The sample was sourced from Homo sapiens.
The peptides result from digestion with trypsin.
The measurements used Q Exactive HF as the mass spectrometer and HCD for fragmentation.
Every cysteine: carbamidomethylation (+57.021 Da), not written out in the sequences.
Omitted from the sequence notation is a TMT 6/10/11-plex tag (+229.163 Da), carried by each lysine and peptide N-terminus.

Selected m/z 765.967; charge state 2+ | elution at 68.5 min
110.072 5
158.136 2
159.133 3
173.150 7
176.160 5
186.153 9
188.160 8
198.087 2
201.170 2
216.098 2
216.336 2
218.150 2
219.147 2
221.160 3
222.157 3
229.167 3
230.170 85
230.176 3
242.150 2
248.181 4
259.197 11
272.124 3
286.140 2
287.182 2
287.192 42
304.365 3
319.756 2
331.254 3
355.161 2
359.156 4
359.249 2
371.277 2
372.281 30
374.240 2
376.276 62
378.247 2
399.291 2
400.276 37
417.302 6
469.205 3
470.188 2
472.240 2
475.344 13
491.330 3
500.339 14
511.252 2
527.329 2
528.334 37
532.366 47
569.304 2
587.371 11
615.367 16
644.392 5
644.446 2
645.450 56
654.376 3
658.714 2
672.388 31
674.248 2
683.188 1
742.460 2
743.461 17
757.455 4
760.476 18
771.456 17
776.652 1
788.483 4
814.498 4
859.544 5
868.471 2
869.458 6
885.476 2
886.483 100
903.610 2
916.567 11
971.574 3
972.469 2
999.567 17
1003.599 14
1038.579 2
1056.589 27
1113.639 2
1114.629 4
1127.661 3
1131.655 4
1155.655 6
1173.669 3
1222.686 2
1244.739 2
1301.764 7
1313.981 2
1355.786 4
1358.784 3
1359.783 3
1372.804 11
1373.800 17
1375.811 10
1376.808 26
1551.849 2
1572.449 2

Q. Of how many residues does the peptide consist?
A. Peptide length = 11 residues.

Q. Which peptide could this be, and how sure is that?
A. GLQSGVDIGVK
How sure: secure, 99%

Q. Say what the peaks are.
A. b7 (886.483) | cleaved tag (230.170) | y1 (376.276) | y4 (645.450) | y3 (532.366) | b1 (287.192) | b3 (528.334) | b2 (400.276) | b5 (672.388) | a2 (372.281) | b9 (1056.589) | y5 (760.476) | b6 (771.456) | b8 (999.567) | a6 (743.461) | b4 (615.367) | a3 (500.339) | y8 (1003.599) | y2 (475.344) | y7 (916.567) | a4 (587.371) | a1 (259.197) | b10 (1155.655) | b7-17 (869.458) | a5 (644.392) | y6 (859.544) | precursor-17^2+ (757.455) | y9 (1131.655) | SGVD internal (359.156) | y9-17 (1114.629) | a8 (971.574) | b5-18 (654.376) | a10 (1127.661) | GVD internal (272.124) | b7-18 (868.471) | b9-18 (1038.579) | y9-18 (1113.639) | y10 (1244.739) | y1-17 (359.249) | y5-18 (742.460) | QS-18 internal (198.087) | QS internal (216.098) | DIG internal (286.140) | LQ internal (242.150)

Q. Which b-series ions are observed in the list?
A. b1, b2, b3, b4, b5, b6, b7, b8, b9 and b10.

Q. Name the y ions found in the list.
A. y1, y2, y3, y4, y5, y6, y7, y8, y9 and y10.